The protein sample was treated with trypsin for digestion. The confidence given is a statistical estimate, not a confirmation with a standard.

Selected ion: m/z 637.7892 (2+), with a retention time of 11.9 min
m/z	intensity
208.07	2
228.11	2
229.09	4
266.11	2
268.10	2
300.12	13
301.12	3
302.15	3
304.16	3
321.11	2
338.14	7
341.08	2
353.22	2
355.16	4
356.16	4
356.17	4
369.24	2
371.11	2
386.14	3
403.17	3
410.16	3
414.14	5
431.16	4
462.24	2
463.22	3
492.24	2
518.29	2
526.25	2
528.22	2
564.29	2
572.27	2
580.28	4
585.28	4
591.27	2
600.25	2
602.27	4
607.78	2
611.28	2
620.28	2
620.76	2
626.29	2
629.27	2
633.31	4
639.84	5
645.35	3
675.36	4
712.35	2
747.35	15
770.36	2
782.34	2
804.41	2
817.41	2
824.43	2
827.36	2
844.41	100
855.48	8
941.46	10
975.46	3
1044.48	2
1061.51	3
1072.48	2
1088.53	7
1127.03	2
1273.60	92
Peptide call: ANNMPNDTIER
Est. probability: 99%
Other possibilities: none
Modifications: none | Theoretical neutral mass: 1273.5721 Da | Error: -6.5 ppm | Share of listed intensity explained: 39% | Cleavages seen: 7 of 10 | Neutral mass: 1273.564 Da
Assigned peaks:
b3 300.12
y2 304.16
b4-NH3 414.14
b4 431.16
y4 518.29
b5 528.22
y10²⁺ 602.27
prec-NH3²⁺ 629.27
y5 633.31
y6 747.35
y7 844.41
y8 975.46